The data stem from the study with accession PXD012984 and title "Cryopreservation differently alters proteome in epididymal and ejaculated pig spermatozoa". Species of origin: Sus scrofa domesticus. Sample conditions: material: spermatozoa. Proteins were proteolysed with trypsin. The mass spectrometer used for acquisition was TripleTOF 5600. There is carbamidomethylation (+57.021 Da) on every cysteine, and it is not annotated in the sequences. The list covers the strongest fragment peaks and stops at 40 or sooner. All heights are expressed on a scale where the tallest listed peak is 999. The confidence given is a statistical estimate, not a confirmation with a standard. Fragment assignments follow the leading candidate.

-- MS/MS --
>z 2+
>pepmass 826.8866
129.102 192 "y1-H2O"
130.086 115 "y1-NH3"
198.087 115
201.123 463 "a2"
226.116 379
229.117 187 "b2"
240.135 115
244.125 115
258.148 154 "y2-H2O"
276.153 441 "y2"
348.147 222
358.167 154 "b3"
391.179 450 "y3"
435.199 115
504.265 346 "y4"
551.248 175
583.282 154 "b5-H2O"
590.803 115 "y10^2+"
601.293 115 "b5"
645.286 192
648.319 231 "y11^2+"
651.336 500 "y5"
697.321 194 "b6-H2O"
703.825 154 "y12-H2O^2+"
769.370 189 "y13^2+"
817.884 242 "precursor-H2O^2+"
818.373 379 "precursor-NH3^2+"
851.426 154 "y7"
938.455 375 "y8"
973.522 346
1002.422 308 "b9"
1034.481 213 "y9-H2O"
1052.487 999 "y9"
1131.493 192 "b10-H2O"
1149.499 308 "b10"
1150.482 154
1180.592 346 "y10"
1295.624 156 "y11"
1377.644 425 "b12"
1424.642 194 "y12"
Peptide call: DLEDKNSAEFIDEK
Conf.: very strong, 99%
Modifications: none | Calculated mass: 1651.7577 Da | Mass error: +0.6 ppm | Cleavages seen: 11 of 13 | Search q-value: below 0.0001